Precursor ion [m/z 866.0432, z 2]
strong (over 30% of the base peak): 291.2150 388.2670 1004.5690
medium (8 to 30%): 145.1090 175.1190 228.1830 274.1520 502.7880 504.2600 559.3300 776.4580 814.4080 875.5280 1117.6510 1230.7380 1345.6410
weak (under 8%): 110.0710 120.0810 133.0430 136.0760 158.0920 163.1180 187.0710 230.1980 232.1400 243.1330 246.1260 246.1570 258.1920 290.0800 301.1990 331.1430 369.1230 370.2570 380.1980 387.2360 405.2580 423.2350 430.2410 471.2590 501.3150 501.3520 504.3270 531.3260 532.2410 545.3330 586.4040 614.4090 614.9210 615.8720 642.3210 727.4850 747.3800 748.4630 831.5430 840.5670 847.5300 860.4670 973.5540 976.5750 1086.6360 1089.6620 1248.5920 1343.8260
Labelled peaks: y1 +K[+144.1021] at 291.22; y2 +P at 388.27; y3 +L at 501.35; b1 +[+144.1021]-L at 258.19; b3 +MD at 504.26; b4 +K[+144.1021] at 776.46; b5 +V at 875.53; b6 +E at 1004.57; b6^2+ at 502.79; b7 +L at 1117.65; b7^2+ at 559.33; b8 +L at 1230.74; b8^2+ at 615.87; b9 +L at 1343.83; y2-H2O at 370.26; a1 at 230.20; a4 at 748.46; a5 at 847.53; a6 at 976.58; a7 at 1089.66; internal EL at 243.13; internal K[+144.1021]VE at 501.32; tag ion at 145.11
First choice: [+144.1021]-LMDK[+144.1021]VELLLPK[+144.1021] (99%)
Modified residues: an iTRAQ 4-plex tag on the N-terminus, an iTRAQ 4-plex tag on K4 and an iTRAQ 4-plex tag on K11; Elemental formula: C72[13C]9H143N16[15N]3O19S; Theoretical neutral mass: 1730.0741 Da; Intensity explained: 65%; Cleavages seen: 9 of 10; Protein match: Mitochondrial pyruvate carrier 2 (Mpc2, Q9D023); Residues the ladder does not order: M2-D3

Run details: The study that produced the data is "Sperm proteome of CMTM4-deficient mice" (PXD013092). Sample: Mus musculus. Experimental condition: material: sperm; itraq mix: Cmtm4 knockout and wild type. For digestion, trypsin was used. Instrument: Q Exactive.